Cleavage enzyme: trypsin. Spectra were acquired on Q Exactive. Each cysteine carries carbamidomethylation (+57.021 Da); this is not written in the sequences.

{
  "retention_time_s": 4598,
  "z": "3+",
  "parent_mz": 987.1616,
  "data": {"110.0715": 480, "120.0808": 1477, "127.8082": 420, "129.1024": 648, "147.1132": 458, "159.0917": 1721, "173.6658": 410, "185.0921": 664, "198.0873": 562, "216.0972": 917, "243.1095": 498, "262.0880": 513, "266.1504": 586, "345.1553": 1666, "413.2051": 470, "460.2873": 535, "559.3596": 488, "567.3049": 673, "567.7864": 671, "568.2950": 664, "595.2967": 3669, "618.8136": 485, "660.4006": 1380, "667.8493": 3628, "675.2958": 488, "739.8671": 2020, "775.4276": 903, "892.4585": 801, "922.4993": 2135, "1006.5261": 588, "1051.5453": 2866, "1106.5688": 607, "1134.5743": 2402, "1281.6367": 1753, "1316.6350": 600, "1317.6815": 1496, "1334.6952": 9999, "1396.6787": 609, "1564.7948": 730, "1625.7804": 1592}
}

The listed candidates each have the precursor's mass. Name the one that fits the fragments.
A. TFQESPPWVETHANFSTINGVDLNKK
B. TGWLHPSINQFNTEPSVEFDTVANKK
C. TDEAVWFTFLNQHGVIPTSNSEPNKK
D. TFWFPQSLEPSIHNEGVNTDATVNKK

B, sequence TGWLHPSINQFNTEPSVEFDTVANKK.

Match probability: 0.99
Ion assignments: y1 = 147.11, y4 = 460.29, y5 = 559.36, y6 = 660.40, y7 = 775.43, y8 = 922.50, y9 = 1051.55, y12 = 1334.70, y12++ = 667.85, y14 = 1564.79, b3 = 345.16, b5 = 595.30, b8 = 892.46, b9 = 1006.53, b10 = 1134.57, b10++ = 567.79, b11 = 1281.64, b14 = 1625.78, y1-H2O = 129.10, y10-NH3++ = 567.30, y12-NH3 = 1317.68, b13-H2O++ = 739.87, a10 = 1106.57, PS internal = 185.09, NT-H2O internal = 198.09, NT internal = 216.10, NQ internal = 243.11, EPSV internal = 413.21, PSVEFD internal = 675.30, imm(H) = 110.07, imm(F) = 120.08, imm(W) = 159.09